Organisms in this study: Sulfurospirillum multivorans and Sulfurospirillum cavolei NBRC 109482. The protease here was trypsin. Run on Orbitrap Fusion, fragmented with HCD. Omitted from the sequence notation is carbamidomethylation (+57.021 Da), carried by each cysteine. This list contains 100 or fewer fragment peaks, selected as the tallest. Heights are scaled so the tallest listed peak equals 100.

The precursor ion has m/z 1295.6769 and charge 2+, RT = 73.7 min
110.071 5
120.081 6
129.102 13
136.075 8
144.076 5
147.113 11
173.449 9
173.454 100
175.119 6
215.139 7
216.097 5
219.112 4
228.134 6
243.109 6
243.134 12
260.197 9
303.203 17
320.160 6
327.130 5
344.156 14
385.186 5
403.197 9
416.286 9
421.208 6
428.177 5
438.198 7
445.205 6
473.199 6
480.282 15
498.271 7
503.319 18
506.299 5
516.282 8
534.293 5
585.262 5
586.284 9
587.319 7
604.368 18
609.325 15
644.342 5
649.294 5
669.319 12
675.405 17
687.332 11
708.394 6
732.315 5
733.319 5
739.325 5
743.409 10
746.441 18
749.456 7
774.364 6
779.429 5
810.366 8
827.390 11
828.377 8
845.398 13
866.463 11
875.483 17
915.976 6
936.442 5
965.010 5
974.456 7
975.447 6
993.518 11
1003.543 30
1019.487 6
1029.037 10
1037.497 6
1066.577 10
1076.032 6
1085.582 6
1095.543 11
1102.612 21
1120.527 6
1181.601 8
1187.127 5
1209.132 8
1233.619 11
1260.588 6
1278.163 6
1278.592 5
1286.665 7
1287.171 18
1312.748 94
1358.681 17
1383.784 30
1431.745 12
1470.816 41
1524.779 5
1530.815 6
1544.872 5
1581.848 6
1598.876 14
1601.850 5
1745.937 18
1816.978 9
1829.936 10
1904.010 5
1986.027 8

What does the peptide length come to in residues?
Number of residues: 25.

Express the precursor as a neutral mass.
The calculation (m/z − 1.00728) × 2 returns 2589.339 Da.

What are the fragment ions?
147.11 is y_1 +K | 303.20 is y_3 +GV | 416.29 is y_4 +L | 503.32 is y_5 +S | 604.37 is y_6 +T | 675.41 is y_7 +A | 746.44 is y_8 +A | 875.48 is y_9 +E | 1003.54 is y_10 +Q | 1102.61 is y_11 +V | 1312.75 is y_13 +PI | 1383.78 is y_14 +A | 1470.82 is y_15 +S | 1598.88 is y_16 +Q | 1745.94 is y_17 +F | 1816.98 is y_18 +A | 1904.01 is y_19 +S | 243.13 is b_2 +IE | 586.28 is b_5 +TNQ | 687.33 is b_6 +T | 774.36 is b_7 +S | 845.40 is b_8 +A | 1120.53 is b_10 +FQ | 1278.59 is b_12 +SA | 129.10 is y_1-H2O | 1085.58 is y_11-NH3 | 1581.85 is y_16-NH3 | 669.32 is b_6-H2O | 827.39 is b_8-H2O | 828.38 is b_8-NH3 | 974.46 is b_9-H2O | 975.45 is b_9-NH3 | 1260.59 is b_12-H2O | 215.14 is a_2 | 1286.67 is parent-H2O++ | 216.10 is internal TN | 219.11 is internal AF | 228.13 is internal VQ | 243.11 is internal NQ | 344.16 is internal TNQ | 445.21 is internal TNQT | 473.20 is internal ETNQ | 120.08 is immonium F | 1287.17 is parent-H2O++ M+1

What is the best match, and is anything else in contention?
IETNQTSAFQSAPIVQEAATSLGVK
Conf.: firm, 99%